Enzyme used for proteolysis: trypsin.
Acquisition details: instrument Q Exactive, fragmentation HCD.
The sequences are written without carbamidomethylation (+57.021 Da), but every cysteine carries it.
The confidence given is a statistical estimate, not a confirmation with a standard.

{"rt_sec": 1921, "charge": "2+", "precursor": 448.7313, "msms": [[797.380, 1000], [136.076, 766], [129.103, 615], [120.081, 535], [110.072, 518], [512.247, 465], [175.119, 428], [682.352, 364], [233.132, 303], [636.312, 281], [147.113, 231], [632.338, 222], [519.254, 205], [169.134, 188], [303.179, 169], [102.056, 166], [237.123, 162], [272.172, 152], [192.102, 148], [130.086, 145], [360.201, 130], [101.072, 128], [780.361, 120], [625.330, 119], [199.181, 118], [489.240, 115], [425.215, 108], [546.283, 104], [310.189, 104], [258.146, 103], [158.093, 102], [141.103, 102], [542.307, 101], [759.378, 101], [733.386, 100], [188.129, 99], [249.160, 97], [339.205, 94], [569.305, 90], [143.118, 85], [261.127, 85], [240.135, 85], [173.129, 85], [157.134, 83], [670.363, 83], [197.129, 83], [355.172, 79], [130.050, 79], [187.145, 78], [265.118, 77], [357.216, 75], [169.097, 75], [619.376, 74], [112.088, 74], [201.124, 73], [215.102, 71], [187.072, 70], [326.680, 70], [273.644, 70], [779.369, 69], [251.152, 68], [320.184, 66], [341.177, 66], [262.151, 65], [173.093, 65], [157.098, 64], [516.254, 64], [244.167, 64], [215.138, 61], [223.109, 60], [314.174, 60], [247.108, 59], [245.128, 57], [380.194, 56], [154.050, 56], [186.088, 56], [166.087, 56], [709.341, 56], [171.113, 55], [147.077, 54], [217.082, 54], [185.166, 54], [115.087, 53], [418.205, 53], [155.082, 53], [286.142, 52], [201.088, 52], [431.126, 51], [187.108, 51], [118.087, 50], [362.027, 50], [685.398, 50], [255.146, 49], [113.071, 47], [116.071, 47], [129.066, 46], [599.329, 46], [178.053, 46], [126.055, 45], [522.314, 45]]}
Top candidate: VN[Deamidated]GLSYSR
Confidence: almost certain, 99%
Formula: C38H61N11O14
Theoretical neutral mass: 895.4399 Da
Precursor mass error: +9.0 ppm
Share of listed intensity explained: 32%
Backbone bonds with an ion: 7 of 7
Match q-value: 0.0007
Neutral mass: 895.448 Da
Residues whose order the peaks leave open: none
Fragment assignments: imm. R-NH3 = 112.088, imm. Y = 136.076, y1-NH3 = 158.093, y1 = 175.119, a2 = 187.108, b2 = 215.102, GLS-H2O internal = 240.135, y2-NH3 = 245.128, GLS internal = 258.146, y2 = 262.151, N[Deamidated]GL internal = 286.142, y3 = 425.215, y4 = 512.247, y5 = 625.330, y6 = 682.352, y7-H2O = 779.369, y7-NH3 = 780.361, y7 = 797.380